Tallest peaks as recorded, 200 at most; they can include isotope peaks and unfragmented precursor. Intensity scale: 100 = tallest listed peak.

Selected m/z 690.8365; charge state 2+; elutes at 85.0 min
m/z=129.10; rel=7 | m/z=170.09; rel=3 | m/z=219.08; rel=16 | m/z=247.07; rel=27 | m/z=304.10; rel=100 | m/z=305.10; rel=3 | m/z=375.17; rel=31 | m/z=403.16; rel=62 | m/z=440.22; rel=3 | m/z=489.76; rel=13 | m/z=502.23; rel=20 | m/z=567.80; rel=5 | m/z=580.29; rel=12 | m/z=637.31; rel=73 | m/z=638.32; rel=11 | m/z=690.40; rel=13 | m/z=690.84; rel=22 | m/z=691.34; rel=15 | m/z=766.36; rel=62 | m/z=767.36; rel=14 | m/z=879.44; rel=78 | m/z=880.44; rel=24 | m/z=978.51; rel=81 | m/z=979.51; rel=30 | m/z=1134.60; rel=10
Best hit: DMGVVIEGPNHGR (prob. 0.99)
PTMs: none | Formula: C57H93N19O19S | Calculated monoisotopic mass: 1379.6616 Da | Precursor mass error: -2.3 ppm | Cleavages seen: 7 of 12 | Taxon: Pseudomonas putida | Neutral mass: 1379.658 Da
Explained peaks: y5 = 580.29, y6 = 637.31, y7 = 766.36, y8 = 879.44, y8++ = 440.22, y9 = 978.51, y9++ = 489.76, y11 = 1134.60, y11++ = 567.80, b2 = 247.07, b3 = 304.10, b4 = 403.16, b5 = 502.23, y7-NH3++ = 375.17, a2 = 219.08, precursor++ = 690.84, b3 13C = 305.10, y6 13C = 638.32, precursor++ 13C = 691.34, y7 13C = 767.36, y8 13C = 880.44, y9 13C = 979.51

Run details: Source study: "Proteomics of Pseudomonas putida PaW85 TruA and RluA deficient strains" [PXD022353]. Derived from Pseudomonas putida KT2440. Recorded for this sample: strain: PaW85 (KT2440 isogenic); material: whole cells; genotype: wild type; medium: M9 glucose + casamino acids; time: mid-log phase. Protease: trypsin. Analysis was carried out on LTQ Orbitrap XL.